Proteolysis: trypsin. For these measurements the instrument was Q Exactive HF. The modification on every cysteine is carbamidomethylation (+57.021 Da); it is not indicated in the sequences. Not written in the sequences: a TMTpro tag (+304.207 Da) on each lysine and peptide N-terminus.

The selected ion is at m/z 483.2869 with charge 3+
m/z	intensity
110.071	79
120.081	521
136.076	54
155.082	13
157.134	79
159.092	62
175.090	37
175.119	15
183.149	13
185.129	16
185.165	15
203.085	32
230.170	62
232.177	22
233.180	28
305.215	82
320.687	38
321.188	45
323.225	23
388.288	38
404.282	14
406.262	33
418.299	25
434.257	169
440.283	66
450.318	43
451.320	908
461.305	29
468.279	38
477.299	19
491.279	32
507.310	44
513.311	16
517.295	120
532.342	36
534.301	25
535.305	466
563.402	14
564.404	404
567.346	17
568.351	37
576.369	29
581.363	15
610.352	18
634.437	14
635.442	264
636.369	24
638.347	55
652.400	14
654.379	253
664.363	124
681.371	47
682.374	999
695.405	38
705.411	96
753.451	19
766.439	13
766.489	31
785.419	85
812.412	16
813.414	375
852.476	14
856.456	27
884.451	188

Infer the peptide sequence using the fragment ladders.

Since the precursor at m/z 483.2869 has charge 3+, its neutral mass is 1446.839 Da.

Here is the y series, read from the C-terminus and starting from water plus a proton (19.018):
y1 451.320: +432.302 = K(+304.21)
y2 564.404: +113.084 = L/I
y3 635.442: +71.038 = A
y4 766.489: +131.047 = M
Gap from the last y ion to MH+: 681.36 = residues not identified by this step

b-ion series, N-terminus onward, starting at 1.007 (a proton):
b1 434.257: +433.250 = E with the terminal +304.21
b2 535.305: +101.048 = T
b3 682.374: +147.069 = F
b4 813.414: +131.040 = M
b5 884.451: +71.037 = A
From the last b ion to the whole peptide (MH+, less water): 545.38 = perhaps K(+304.21) + L/I (order unknown)

Sequence matched: ETFMALK (theoretical mass 1446.840 Da). Telling L from I takes more than these masses.

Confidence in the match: very strong, 99%
What each peak is:
* 120.08 = F immonium
* 157.13 = AL-CO internal
* 175.09 = MA-CO internal
* 185.13 = AL internal
* 203.09 = MA internal
* 305.22 = whole tag
* 406.26 = a1
* 434.26 = b1
* 451.32 = y1
* 507.31 = a2
* 517.30 = b2-H2O
* 535.31 = b2
* 564.40 = y2
* 635.44 = y3
* 654.38 = a3
* 664.36 = b3-H2O
* 682.37 = b3
* 766.49 = y4
* 785.42 = a4
* 813.41 = b4
* 856.46 = a5
* 884.45 = b5